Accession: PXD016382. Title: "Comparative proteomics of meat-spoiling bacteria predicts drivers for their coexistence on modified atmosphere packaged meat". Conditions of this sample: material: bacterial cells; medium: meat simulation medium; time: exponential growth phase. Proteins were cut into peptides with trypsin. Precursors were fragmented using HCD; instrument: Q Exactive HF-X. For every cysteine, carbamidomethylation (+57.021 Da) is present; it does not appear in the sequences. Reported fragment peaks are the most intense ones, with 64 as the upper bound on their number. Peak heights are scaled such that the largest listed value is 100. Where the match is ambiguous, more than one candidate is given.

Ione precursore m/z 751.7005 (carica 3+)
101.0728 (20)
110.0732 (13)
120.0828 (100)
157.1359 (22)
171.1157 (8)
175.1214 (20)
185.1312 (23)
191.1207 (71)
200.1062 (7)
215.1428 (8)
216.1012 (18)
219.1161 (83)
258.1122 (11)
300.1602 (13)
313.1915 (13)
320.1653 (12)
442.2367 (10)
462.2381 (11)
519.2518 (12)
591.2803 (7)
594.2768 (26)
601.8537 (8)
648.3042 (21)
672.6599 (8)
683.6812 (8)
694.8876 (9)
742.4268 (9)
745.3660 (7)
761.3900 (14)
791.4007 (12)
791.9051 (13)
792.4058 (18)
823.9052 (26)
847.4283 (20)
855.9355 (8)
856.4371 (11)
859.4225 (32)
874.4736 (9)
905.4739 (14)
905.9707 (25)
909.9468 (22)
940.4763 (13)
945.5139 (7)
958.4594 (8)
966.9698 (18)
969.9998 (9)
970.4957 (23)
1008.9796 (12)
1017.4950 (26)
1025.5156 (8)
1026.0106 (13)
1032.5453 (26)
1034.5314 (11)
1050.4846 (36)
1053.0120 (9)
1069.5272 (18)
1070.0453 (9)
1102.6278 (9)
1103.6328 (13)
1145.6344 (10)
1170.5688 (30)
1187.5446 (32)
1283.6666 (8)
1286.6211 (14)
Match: FATNTAFNVVHGSDSLESAER via the M+1 peak
Estimated confidence: 85%
Alternative assignments: nothing close
Formula: C96H146N28O35
Calculated mass: 2251.0505 Da
Precursor neutral mass: 2252.080 Da (M+1 peak)
Peak assignments:
y1 175.1214
y4 462.2381
y5 591.2803
y7 791.4007
y10 1050.4846
y11 1187.5446
y11^2 594.2768
y12 1286.6211
y15^2 823.9052
y16^2 859.4225
y17^2 909.9468
y18^2 966.9698
y19^2 1017.4950
y20^2 1053.0120
b2 219.1161
b3 320.1653
y18-17^2 958.4594
y19-17^2 1008.9796
a2 191.1207
parent-18^3 745.3660
int(TN) 216.1012
imm. H 110.0732
imm. F 120.0828
y7 M+1 792.4058
Another precursor seems to contribute: LAQEVQGNEHISALIESEQR, charge 3, m/z 751.05; its peaks: b2 185.1312, b3 313.1915, b4 442.2367, y5 648.3042, y6 761.3900, y7 874.4736, y8 945.5139, y9 1032.5453, y10 1145.6344